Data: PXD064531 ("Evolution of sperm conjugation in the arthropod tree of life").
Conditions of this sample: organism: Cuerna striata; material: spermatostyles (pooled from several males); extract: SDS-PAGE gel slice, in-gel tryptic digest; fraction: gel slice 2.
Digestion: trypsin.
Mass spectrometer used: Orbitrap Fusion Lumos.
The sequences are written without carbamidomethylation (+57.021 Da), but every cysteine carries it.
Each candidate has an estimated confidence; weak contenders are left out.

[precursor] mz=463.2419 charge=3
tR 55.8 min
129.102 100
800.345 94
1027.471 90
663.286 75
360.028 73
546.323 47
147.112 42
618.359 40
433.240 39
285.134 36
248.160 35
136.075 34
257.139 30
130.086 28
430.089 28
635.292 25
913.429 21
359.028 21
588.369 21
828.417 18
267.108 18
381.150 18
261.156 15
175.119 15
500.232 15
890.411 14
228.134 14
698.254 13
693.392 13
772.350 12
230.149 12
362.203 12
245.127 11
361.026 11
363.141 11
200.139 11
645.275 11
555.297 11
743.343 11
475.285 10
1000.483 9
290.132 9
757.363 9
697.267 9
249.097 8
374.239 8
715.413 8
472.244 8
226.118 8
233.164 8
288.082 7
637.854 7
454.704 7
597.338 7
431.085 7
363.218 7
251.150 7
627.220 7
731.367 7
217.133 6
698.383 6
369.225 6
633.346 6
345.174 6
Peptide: HFGTGYHLNITK 0.99
Modified residues: none
Formula: C64H94N18O17
Calculated monoisotopic mass: 1386.7044 Da
Error: -0.4 ppm
Matched intensity: 54%
Protein match: ABC transporter domain-containing protein (g.37359, A0A1B6GZC0)
Observed mass: 1386.704 Da
Fragment matches: 129.102 y1-H2O, 130.086 y1-NH3, 136.075 imm Y, 147.112 y1, 200.139 internal LN-CO, 228.134 internal LN, 230.149 y2-H2O, 248.160 y2, 251.150 internal HL, 257.139 a2, 285.134 b2, 363.218 y6(2+), 475.285 y4, 588.369 y5, 635.292 a6, 645.275 b6-H2O, 663.286 b6, 772.350 a7, 800.345 b7, 913.429 b8, 1027.471 b9
Apparently also in the isolation window: EHNMNAFLANTK (3+), giving 267.108 b2, 362.203 y3, 381.150 b3, 433.240 y4, 546.323 y5, 693.392 y6, 697.267 b6